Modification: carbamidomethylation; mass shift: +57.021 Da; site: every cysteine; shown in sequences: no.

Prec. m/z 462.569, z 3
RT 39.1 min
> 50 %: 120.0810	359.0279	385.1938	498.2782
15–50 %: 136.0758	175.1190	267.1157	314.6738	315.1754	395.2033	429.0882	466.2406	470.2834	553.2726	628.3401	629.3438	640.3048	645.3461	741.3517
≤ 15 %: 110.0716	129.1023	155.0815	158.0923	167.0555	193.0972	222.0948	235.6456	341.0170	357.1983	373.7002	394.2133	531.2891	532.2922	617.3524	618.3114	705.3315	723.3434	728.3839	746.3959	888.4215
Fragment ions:
mz,ion
175.1190,y1
395.2033,y3
466.2406,y4
553.2726,y5
640.3048,y6
741.3517,y7
888.4215,y8
385.1938,b3
498.2782,b4
645.3461,b5
746.3959,b6
373.7002,b6++
158.0923,y1-NH3
723.3434,y7-H2O
728.3839,b6-H2O
357.1983,a3
470.2834,a4
617.3524,a5
120.0810,immonium F
136.0758,immonium Y
Suggested sequence: RNNLFTSSAGYR (99%)
Calculated mass: 1384.6848 Da
Explained intensity: 63%
Protein's organism: Homo sapiens
Peptide ends: one end was not made by the enzyme

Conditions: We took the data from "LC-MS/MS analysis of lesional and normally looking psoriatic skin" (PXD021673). The sample comes from Homo sapiens. Label-free proteomics of skin biopsies comparing lesional and normally looking (uninvolved) skin of plaque psoriasis patients with skin of healthy volunteers. Each patient gave a paired lesional and uninvolved biopsy; volunteers gave one biopsy each (5 per group). Differentially expressed proteins were examined for metabolic changes and estrogen-responsive proteins. Sample details: material: healthy skin; clinical group: healthy volunteer. Proteins were cut into peptides with trypsin. Instrument: Q Exactive (fragmentation by HCD).